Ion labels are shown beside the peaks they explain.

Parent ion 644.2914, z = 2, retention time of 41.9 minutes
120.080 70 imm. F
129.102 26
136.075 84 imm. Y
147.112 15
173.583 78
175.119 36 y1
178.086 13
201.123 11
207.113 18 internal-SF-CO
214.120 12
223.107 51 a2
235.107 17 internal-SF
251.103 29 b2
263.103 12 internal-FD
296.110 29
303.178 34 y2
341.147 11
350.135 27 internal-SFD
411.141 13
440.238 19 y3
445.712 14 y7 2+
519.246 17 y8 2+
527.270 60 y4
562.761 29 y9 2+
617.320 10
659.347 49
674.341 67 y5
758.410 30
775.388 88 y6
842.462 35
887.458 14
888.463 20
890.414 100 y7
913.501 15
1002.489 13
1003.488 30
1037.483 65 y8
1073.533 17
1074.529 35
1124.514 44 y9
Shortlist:
  YSFDTFSHQR - high
Formula: C58H78N16O18
Monoisotopic mass: 1286.5680 Da
Precursor error: +0.2 ppm
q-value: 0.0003
Measured neutral mass: 1286.568 Da
Residues the ladder does not order: none

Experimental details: The sample originates from Mus musculus. Conditions of this sample: material: lacrimal gland; strain: NOR/LtJ (NOD-derived); health: Sjögren's disease model (dry eye); time: 38 weeks of age; extract: urea lysate, S-Trap tryptic digest. Peptides were produced with trypsin as the protease. Instrument and fragmentation method: Orbitrap Fusion ETD, HCD.